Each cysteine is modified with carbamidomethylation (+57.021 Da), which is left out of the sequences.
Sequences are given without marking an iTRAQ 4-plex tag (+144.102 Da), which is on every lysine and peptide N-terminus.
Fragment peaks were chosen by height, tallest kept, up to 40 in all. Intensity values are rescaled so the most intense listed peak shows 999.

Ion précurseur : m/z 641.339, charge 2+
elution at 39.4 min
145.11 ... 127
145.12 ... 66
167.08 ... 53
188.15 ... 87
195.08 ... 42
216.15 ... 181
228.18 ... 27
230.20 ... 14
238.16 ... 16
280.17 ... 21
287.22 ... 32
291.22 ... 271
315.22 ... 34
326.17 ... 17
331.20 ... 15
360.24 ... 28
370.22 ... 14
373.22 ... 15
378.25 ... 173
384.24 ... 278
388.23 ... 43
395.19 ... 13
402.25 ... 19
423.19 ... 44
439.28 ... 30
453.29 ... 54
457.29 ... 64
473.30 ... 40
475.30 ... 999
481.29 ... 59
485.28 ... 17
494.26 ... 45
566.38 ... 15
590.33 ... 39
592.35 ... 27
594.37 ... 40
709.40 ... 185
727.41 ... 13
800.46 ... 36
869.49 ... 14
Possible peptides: {"AVS[+79.9663]PLDPSK": "99%"}
Mods: phosphorylation on S3 | Molecular formula: C48[13C]6H93N12[15N]2O19P | Calculated mass: 1280.6621 Da | Matched intensity: 78% | Cleavages seen: 7 of 8 | Protein match: AT-rich interactive domain-containing protein 5B (ARID5B, Q14865) | Residues: 1030-1038
Fragment ions:
y1: 291.22
y2: 378.25
y3: 475.30
y4: 590.33
y6: 800.46
b1: 216.15
b2: 315.22
y2-H2O: 360.24
y3-H2O: 457.29
y7-H3PO4: 869.49
b3-H3PO4: 384.24
b4-H3PO4: 481.29
b5-H3PO4: 594.37
b6-H3PO4: 709.40
a1: 188.15
a2: 287.22
p-H3PO4++: 592.35
int(PLD): 326.17

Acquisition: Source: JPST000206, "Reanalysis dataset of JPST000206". Sample from Homo sapiens. IMAC phosphopeptide enrichment, iTRAQ labelling (metastatic 116/117, parent 114/115), SCX fractionation, reversed-phase LC-MS/MS on LTQ Orbitrap Velos with HCD or CID fragmentation. The sample: strain: HCT116; material: cells; extract: IMAC phosphopeptide enrichment; itraq mix: metastatic clone (116, 117) and non-metastatic parent clone (114, 115). Digestion of the proteins employed trypsin. Tandem mass spectra were obtained on LTQ Orbitrap Velos.